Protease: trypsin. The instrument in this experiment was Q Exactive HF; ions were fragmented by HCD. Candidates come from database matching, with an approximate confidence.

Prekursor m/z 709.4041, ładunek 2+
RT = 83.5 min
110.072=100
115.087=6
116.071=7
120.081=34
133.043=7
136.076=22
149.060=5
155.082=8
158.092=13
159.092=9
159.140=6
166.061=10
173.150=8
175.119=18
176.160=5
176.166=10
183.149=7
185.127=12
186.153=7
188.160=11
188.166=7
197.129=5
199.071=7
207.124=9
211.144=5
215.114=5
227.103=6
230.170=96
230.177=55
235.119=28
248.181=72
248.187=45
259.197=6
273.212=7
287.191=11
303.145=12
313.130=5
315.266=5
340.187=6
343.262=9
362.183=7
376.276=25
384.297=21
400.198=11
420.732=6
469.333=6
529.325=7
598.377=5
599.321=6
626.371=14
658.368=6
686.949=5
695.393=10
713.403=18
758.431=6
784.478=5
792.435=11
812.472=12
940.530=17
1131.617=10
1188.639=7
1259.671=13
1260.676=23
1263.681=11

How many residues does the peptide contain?
The peptide is 11 residues long.

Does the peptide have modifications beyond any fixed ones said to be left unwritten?
Yes, the peptide carries a TMT 6/10/11-plex tag on the N-terminus and deamidation on Q4.

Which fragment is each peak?
120.081,F immonium
158.092,y1-NH3+
175.119,y1+
215.114,y2-NH3+
230.170,tag ion
259.197,a1+
287.191,b1+
362.183,y3-NH3+
469.333,a3+
598.377,a4+
626.371,b4+
695.393,b5-H2O+
713.403,b5+
784.478,a6+
792.435,y7+
812.472,b6+
940.530,b7+
1131.617,y10+

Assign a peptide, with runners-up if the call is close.
[+229.1629]-GPLQ[+0.9840]SVQVFGR
Assignment confidence: 0.98